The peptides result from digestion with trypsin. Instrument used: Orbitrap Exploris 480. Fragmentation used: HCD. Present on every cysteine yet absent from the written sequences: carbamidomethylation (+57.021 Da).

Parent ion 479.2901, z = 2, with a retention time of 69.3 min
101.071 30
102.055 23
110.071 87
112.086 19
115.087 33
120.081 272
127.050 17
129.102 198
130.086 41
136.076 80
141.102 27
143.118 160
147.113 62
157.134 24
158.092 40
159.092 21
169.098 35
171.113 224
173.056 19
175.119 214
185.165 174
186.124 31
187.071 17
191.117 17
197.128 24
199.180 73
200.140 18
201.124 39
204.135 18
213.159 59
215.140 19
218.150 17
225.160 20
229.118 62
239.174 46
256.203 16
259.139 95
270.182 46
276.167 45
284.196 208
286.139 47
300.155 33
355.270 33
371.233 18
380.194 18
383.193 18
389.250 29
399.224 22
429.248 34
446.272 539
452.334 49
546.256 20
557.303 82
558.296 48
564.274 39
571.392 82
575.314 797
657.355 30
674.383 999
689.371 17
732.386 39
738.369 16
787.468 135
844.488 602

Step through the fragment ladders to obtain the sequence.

The precursor at m/z 479.2901, charge 2+, has a neutral mass of 956.566 Da.

y ions read from the C-terminal end; the starting point is water plus a proton (19.018):
y1 175.119: +156.101 = R
y2 276.167: +101.048 = T
y3 389.250: +113.083 = L/I
y4 446.272: +57.022 = G
y5 575.314: +129.042 = E
y6 674.383: +99.069 = V
y7 787.468: +113.085 = L/I
y8 844.488: +57.020 = G
Delta mass, final y ion to intact peptide (MH+): 113.08 = L/I

b series, read from the N-terminus, beginning at a proton (1.007):
b2 171.113: +170.106 = a gap, perhaps A + V, or G + L/I
b3 284.196: +113.083 = L/I

Peptide: LGIVEGLTR | calculated mass: 956.565 Da. Caveat: nothing in these steps tells L from I.

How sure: 99%
Explained peaks: 102.055 imm(E) | 112.086 imm(R-17) | 143.118 a2 | 158.092 y1-17 | 171.113 b2 | 175.119 y1 | 185.165 IV-28 internal | 187.071 EG internal | 197.128 LT-18 internal | 201.124 VE-28 internal | 213.159 IV internal | 215.140 LT internal | 229.118 VE internal | 256.203 a3 | 259.139 y2-17 | 270.182 GIV internal | 276.167 y2 | 284.196 b3 | 286.139 VEG internal | 300.155 EGL internal | 389.250 y3 | 399.224 GIVE internal | 429.248 y4-17 | 446.272 y4 | 557.303 y5-18 | 575.314 y5 | 657.355 y6-17 | 674.383 y6 | 787.468 y7 | 844.488 y8